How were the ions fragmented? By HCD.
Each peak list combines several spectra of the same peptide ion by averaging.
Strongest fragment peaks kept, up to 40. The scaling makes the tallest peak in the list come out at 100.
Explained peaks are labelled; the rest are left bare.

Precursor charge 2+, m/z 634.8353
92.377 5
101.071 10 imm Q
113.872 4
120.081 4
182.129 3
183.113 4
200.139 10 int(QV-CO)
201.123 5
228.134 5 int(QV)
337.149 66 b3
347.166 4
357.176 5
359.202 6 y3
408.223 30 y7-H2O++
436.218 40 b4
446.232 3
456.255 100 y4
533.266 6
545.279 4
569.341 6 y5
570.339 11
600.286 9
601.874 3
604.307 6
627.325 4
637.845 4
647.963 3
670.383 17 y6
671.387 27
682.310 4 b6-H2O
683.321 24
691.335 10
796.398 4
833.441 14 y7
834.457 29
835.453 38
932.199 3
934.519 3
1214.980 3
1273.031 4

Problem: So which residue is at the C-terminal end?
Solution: Arginine, R.

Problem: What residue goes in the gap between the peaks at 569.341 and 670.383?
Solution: The peaks are 101.042 apart, matching threonine (T) with residue mass 101.048.

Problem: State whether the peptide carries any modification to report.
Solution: Yes, this peptide has cyclisation to pyroglutamate on E1.

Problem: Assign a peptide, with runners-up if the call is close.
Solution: {"E[Glu->pyro-Glu]PQVYTLPPSR": "99%"}

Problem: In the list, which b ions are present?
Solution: b3 and b4.

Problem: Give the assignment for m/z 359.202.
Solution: The identity of the m/z 359.202 peak is y3: the last 3 residues (PSR), charge 1+.